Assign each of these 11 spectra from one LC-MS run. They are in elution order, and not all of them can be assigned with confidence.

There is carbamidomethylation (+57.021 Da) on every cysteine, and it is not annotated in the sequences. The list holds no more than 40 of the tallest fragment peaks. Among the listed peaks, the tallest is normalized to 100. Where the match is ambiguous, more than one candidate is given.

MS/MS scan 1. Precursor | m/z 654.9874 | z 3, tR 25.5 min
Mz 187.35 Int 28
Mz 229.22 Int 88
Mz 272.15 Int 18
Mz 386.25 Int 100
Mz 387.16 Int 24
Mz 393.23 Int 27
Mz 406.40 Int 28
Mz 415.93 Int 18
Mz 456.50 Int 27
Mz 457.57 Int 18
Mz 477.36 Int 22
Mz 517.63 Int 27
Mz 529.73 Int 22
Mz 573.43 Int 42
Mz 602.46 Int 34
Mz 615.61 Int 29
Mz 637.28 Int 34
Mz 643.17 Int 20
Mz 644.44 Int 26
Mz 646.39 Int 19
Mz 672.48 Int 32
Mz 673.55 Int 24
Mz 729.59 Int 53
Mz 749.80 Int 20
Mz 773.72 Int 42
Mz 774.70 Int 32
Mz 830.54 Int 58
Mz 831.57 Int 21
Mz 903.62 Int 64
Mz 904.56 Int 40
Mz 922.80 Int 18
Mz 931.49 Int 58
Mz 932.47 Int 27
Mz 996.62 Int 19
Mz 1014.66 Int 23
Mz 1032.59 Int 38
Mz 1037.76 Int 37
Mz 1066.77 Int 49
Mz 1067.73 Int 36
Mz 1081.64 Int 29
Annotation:
386.25: y3
615.61: y5
729.59: y6
931.49: y8
646.39: y12^2
272.15: b2
187.35: b3^2
573.43: b5
672.48: b6
773.72: b7
644.44: a6
415.93: b8^2 or y7^2
830.54: y7 or b8
1014.66: b10-H2O or y9-H2O
1032.59: y9 or b10
387.16: y3 isotope
932.47: y8 isotope
Best candidate: RDTTVVTGTTTTNNDPNR [high, 99%]
Chemical formula: C77H131N27O33
Calculated mass: 1961.9403 Da
Error: +0.1 ppm
Explained intensity: 46%
Cleavages seen: 9 of 17
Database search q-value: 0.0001
Protein: Uncharacterized protein (DR_2344, Q9RRY8)

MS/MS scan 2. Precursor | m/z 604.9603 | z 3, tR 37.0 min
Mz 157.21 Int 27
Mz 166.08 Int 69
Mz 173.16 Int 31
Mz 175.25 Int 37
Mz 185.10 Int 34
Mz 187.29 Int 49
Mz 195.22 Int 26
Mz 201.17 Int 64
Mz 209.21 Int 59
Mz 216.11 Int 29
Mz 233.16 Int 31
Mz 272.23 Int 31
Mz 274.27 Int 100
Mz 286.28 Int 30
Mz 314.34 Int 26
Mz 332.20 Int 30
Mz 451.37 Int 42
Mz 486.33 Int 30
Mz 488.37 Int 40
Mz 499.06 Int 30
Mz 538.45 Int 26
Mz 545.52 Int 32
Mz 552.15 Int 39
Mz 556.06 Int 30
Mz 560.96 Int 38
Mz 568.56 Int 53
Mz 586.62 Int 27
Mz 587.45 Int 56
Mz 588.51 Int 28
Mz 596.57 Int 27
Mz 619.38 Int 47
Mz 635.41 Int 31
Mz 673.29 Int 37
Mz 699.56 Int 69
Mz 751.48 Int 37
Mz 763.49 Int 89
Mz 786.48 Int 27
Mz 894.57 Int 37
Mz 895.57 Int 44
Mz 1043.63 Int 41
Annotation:
175.25: y1
274.27: y2
195.22: y3^2
488.37: y4
635.41: y5
763.49: y7
209.21: b2
451.37: b4
538.45: b5
751.48: b7
157.21: y1-H2O
619.38: b6-H2O
Best candidate: AHLESVNNGQGAM[Oxidation]VDVR [high, 99%]
Chemical formula: C73H121N25O27S
Calculated mass: 1811.8584 Da
Error: +0.3 ppm
Explained intensity: 34%
Cleavages seen: 10 of 16
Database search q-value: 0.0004
Protein: Thiosulfate sulfurtransferase (DR_0217, Q9RXT9)

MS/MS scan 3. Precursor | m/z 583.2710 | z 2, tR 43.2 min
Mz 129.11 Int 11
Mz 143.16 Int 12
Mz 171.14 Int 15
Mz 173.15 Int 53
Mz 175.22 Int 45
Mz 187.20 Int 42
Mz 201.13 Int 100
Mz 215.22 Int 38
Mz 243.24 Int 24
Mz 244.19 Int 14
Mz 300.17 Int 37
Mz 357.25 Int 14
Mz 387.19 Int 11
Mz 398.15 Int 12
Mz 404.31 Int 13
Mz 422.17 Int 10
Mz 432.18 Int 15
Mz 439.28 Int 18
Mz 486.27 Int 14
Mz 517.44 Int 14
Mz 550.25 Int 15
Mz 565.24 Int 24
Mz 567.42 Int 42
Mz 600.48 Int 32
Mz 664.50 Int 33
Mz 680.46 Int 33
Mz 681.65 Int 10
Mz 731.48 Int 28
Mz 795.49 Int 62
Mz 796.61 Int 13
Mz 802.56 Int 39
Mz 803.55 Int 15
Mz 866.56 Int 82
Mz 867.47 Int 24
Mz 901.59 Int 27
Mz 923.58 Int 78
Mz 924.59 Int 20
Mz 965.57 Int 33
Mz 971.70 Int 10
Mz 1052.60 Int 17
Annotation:
175.22: y1
404.31: y3
517.44: y4
664.50: y5
795.49: y6
398.15: y6^2
866.56: y7
965.57: y8
201.13: b2
300.17: b3
387.19: y3-NH3
173.15: a2
796.61: y6 isotope
867.47: y7 isotope
Best candidate: AEVAMM[Oxidation]LNDR [fairly high, 90%]; alternatively AEVAM[Oxidation]MLNDR [very low, 5%]
The doubt is over which residue is modified.
Chemical formula: C46H80N14O17S2
Calculated mass: 1164.5267 Da
Error: +0.6 ppm
Explained intensity: 46%
Cleavages seen: 7 of 9
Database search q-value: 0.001
Protein: YbjN domain-containing protein (DR_1245, Q9RUY5)

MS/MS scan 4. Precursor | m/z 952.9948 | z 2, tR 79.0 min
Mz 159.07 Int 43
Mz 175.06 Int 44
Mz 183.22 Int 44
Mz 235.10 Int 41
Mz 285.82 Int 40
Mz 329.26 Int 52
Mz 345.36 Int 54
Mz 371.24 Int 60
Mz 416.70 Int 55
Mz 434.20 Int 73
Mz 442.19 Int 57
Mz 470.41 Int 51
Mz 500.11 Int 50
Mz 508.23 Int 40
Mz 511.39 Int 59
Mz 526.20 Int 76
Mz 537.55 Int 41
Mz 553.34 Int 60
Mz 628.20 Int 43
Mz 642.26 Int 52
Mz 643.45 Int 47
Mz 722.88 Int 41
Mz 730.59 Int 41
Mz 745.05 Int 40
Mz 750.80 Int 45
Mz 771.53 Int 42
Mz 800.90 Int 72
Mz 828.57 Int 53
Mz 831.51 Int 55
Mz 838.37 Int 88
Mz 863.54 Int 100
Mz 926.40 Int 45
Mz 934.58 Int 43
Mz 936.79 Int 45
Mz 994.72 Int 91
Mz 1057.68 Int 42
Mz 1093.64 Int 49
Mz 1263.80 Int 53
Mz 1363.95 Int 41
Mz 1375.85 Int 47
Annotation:
434.20: y4
838.37: y8
994.72: y10
1093.64: y11
1263.80: y13
442.19: b5
642.26: b7
Best candidate: LAAGELSGIVGVSTSEASEK [fairly high, 90%]
Chemical formula: C80H137N21O32
Calculated mass: 1903.9739 Da
Error: +0.6 ppm
Explained intensity: 22%
Cleavages seen: 6 of 19
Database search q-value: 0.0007
Protein: Ribose-5-phosphate isomerase A (rpiA, Q9RW24)

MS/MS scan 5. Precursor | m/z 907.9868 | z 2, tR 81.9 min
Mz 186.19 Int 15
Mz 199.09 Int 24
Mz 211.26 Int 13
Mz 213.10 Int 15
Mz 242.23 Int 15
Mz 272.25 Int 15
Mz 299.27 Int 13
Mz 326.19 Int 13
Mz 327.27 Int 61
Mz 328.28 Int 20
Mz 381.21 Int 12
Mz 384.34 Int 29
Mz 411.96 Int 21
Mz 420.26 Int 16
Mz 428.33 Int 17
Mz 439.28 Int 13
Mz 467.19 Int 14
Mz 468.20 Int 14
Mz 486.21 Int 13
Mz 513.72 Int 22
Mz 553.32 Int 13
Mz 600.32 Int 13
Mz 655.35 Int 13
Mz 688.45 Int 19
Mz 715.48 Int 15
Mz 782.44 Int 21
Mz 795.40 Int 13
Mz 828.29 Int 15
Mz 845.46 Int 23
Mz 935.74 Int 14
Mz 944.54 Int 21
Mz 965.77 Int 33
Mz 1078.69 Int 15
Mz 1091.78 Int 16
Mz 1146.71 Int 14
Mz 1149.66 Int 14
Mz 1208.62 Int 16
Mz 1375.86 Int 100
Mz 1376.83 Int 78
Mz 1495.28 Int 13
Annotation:
935.74: y8
1149.66: y10
1375.86: y12
688.45: y12^2
199.09: b2
327.27: b3
299.27: a3
1376.83: y12 isotope
Best candidate: VVQLPETLSNPEVYAR [fairly high, 90%]
Chemical formula: C81H131N21O26
Calculated mass: 1813.9574 Da
Error: +0.9 ppm
Explained intensity: 38%
Cleavages seen: 5 of 15
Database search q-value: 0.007
Protein: Uncharacterized protein (DR_2545, Q9RRE7)

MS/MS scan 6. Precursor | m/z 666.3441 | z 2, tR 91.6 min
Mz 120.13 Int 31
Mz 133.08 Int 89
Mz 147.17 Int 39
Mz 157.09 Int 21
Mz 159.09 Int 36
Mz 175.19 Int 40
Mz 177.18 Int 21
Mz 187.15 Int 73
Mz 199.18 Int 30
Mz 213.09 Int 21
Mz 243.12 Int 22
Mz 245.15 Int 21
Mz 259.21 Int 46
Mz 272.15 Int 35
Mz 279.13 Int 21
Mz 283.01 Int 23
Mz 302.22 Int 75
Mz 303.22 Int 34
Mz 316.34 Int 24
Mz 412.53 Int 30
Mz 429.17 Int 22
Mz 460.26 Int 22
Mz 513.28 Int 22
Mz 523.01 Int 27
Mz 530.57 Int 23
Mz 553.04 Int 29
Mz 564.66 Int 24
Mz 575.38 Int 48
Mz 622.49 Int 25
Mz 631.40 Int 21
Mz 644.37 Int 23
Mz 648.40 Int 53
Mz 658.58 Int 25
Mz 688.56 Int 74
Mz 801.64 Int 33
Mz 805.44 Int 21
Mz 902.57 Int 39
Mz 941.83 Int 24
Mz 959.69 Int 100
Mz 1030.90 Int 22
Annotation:
175.19: y1
460.26: y4
575.38: y5
688.56: y6
801.64: y7
902.57: y8
959.69: y9
187.15: b2
302.22: b3
644.37: b7
259.21: y2-NH3
513.28: b6-H2O
159.09: a2
Best candidate: DADAGTLIDAITR [high, 99%]
Chemical formula: C55H94N16O22
Calculated mass: 1330.6729 Da
Error: +0.6 ppm
Explained intensity: 45%
Cleavages seen: 9 of 12
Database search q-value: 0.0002
Protein: DNA-binding response regulator (DR_0432, Q9RX83)

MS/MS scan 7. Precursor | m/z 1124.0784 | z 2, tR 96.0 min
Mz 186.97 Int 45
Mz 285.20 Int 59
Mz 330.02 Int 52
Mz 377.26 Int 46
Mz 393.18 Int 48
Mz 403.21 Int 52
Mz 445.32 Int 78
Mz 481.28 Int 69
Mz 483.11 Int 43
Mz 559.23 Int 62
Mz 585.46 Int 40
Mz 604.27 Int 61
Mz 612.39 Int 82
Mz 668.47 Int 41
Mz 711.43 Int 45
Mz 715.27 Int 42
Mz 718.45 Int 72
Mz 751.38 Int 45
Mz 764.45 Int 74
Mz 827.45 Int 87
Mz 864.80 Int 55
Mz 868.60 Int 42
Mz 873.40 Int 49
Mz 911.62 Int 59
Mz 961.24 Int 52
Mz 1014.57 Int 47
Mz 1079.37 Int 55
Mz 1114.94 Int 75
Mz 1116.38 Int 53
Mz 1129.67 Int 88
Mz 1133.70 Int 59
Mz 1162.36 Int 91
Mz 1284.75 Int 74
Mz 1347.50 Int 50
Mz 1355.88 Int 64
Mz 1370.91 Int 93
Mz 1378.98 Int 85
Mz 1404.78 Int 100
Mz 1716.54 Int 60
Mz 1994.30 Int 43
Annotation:
585.46: y6
868.60: y9
1284.75: y13
1355.88: y14
1133.70: b14
Best candidate: GAAPGPGEAIAAGLFVDAPQAGPGR [low, 60%]

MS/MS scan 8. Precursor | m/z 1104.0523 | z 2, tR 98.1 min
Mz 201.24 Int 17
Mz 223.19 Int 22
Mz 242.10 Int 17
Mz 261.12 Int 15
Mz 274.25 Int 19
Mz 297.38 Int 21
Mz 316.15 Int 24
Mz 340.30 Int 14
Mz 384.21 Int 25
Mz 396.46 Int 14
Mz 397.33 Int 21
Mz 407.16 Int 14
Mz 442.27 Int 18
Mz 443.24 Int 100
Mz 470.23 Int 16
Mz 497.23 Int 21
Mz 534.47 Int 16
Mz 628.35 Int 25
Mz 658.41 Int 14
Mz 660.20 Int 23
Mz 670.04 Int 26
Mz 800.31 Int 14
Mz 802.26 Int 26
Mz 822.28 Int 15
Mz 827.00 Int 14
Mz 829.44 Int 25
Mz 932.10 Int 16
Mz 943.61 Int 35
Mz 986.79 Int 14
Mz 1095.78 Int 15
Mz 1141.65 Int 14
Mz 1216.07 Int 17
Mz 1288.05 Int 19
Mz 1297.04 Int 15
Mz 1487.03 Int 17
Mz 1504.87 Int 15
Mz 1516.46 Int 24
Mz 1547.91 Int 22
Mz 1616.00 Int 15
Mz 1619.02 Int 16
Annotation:
443.24: y4
628.35: y6
943.61: y9
1141.65: y11
1547.91: y15
1619.02: y16
932.10: y18^2
201.24: b2
442.27: b5
660.20: b7
497.23: y5-NH3
Best candidate: VTSGPFADFSGVVSEVNAPQAK [fairly high, 90%]
Chemical formula: C98H151N25O33
Calculated mass: 2206.0906 Da
Error: -0.3 ppm
Explained intensity: 37%
Cleavages seen: 9 of 21
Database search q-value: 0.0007
Protein: Transcription termination/antitermination protein NusG (nusG, Q9RSS6)

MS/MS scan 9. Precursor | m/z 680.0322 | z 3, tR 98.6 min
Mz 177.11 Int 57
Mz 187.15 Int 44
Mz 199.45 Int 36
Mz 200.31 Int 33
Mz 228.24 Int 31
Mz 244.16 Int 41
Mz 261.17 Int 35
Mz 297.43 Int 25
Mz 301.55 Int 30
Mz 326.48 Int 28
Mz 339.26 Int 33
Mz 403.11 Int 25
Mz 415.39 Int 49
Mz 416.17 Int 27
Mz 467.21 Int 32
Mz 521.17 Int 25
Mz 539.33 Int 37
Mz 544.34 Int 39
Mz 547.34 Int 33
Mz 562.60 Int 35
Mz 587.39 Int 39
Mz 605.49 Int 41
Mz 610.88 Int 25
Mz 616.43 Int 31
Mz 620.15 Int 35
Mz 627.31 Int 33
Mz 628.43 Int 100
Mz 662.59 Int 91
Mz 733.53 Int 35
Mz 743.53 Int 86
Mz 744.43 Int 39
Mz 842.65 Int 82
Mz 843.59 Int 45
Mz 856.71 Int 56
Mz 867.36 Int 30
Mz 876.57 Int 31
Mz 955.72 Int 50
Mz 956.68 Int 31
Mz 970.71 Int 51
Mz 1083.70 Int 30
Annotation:
628.43: y5
856.71: y7
970.71: y8
1083.70: y9
842.65: b8
743.53: y6 or b7
955.72: b9 or y17^2
843.59: b8 isotope
Best candidate: KGDEIEAVILNIDPVEQR [fairly high, 90%]
Chemical formula: C88H148N24O31
Calculated mass: 2037.0742 Da
Error: +0.3 ppm
Explained intensity: 30%
Cleavages seen: 5 of 17
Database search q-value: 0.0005
Protein: Small ribosomal subunit protein bS1 (DR_1983, Q9RSY6)

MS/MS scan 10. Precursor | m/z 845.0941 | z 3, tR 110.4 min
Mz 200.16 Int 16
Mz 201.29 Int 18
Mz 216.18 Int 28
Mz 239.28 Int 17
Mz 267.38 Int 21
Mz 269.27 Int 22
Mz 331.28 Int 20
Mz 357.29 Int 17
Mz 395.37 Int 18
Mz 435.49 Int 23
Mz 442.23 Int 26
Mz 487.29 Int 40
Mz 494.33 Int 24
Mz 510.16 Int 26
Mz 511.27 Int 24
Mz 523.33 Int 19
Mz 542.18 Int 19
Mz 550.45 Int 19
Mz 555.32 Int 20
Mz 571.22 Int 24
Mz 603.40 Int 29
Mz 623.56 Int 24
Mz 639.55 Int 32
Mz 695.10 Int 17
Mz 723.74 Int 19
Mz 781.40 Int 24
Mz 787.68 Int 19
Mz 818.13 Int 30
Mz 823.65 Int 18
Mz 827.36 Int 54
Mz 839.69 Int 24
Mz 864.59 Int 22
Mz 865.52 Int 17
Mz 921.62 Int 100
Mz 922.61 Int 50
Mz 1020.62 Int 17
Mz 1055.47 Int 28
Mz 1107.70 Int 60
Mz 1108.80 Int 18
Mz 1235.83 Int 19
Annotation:
435.49: y3
550.45: y4
864.59: y8
921.62: y9
1020.62: y10
1107.70: y11
1235.83: y12
442.23: b4
555.32: b5
603.40: y5-H2O
922.61: y9 isotope
1108.80: y11 isotope
Best candidate: VVDQLFGPQGSVAQSVGGDAADFLR [fairly high, 90%]
Chemical formula: C111H173N31O37
Calculated mass: 2532.2609 Da
Error: -0.2 ppm
Explained intensity: 38%
Cleavages seen: 9 of 24
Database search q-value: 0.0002
Protein: BrkB protein, putative (DR_2609, Q9RR86)

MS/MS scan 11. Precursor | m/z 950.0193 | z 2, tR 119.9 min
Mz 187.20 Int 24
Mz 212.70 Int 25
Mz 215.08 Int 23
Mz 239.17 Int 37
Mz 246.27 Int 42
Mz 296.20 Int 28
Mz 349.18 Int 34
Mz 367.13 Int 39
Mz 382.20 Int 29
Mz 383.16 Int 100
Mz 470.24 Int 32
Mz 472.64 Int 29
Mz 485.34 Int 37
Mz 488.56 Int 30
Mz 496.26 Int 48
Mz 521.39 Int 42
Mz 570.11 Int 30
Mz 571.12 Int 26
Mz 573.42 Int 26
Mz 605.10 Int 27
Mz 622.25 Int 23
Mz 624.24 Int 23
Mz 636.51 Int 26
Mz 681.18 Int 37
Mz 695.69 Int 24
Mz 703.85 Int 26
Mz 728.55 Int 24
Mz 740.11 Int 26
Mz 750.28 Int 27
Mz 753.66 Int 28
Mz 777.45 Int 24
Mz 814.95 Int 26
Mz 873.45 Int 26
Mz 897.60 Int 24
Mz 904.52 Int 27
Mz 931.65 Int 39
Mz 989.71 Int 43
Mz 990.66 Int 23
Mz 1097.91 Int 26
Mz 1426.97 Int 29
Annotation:
246.27: y2
573.42: y5
1097.91: y10
814.95: y15^2
873.45: b9
Best candidate: VGNPFDTAAVLQLIDVAR [fairly high, 90%]
Chemical formula: C85H139N23O26
Calculated mass: 1898.0262 Da
Error: -1.1 ppm
Explained intensity: 12%
Cleavages seen: 5 of 17
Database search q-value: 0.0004
Protein: Thioredoxin domain-containing protein (DR_0560, Q9RWV5)

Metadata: Protease used: trypsin. Fragmentation by HCD. Fragment masses are of low resolution, good to about 0.5 m/z.